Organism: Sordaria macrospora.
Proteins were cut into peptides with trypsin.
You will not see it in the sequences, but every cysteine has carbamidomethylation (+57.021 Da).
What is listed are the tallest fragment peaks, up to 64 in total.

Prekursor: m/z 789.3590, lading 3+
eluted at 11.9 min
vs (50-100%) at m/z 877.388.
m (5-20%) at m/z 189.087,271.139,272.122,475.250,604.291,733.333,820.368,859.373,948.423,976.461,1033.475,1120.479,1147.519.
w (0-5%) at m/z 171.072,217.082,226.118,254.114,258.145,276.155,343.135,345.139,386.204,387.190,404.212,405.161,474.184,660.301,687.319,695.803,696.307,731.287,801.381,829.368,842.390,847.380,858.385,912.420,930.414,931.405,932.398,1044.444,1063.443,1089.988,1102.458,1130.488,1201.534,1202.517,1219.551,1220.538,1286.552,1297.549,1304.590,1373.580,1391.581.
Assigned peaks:
  189.087 b2
  217.082 internal TD
  258.145 y2-H2O
  271.139 internal GVN
  272.122 b3-H2O
  276.155 y2
  345.139 internal TDQ
  386.204 y3-H2O
  387.190 y3-NH3
  404.212 y3
  405.161 b4
  475.250 y4
  604.291 y5
  695.803 b14 2+
  733.333 y6
  820.368 y7
  829.368 b8-H2O
  847.380 b8
  859.373 y8-H2O
  877.388 y8
  930.414 b9-H2O
  931.405 b9-NH3
  948.423 b9
  976.461 y9
  1033.475 y10
  1063.443 b10
  1102.458 b11-H2O
  1120.479 b11
  1130.488 y11-NH3
  1147.519 y11
  1201.534 b12-H2O
  1202.517 b12-NH3
  1219.551 b12
  1373.580 b14-NH3
Best match: STTDQGKETN[+0.9840]GVNGVGSEEAQEK
P(correct): 95%
Lower-ranked matches: none found
Modifications: deamidation on N10 | Calculated mass: 2365.0517 Da | Share of listed intensity explained: 86% | Backbone bonds with an ion: 16 of 22 | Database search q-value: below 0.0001 | Protein match: EKC/KEOPS complex subunit BUD32 (SMACR_06510, A0A8S8ZGG4) | Residues: 263-285 | Organism: Sordaria macrospora | Neutral mass: 2365.055 Da | Order not fixed by the main ion series: S1-T2, T3-D4, Q5-E8, E22-K23